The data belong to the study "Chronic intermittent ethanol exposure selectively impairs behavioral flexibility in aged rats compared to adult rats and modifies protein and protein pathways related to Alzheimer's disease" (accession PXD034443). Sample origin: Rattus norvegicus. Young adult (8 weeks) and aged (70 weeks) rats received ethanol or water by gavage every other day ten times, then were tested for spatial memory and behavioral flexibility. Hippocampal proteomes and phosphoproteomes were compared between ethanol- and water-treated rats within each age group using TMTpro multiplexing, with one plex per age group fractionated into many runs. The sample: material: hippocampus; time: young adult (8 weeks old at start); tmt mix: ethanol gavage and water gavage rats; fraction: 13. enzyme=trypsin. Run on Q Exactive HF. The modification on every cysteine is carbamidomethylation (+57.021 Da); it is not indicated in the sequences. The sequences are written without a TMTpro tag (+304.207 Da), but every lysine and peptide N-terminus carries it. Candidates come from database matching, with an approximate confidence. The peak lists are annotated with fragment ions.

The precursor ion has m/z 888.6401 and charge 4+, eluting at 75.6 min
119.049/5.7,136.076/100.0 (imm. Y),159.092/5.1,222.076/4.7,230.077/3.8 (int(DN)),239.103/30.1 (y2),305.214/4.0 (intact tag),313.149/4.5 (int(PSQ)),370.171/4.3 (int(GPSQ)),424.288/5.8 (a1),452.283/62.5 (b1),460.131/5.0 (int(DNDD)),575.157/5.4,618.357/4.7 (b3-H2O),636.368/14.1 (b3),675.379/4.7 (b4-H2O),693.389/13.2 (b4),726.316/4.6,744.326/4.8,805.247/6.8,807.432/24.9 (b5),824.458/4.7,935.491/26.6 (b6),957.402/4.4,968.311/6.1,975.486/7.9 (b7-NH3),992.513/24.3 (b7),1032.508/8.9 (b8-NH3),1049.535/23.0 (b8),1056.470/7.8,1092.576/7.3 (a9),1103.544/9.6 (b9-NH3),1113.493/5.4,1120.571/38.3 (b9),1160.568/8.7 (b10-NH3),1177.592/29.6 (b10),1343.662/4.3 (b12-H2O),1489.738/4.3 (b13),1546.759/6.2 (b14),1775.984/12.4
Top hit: FPSGNQGGAGPSQGSGGGTGGNVYTEDNDDDLYG (90%)
Precursor error: -0.1 ppm
Species: Rattus norvegicus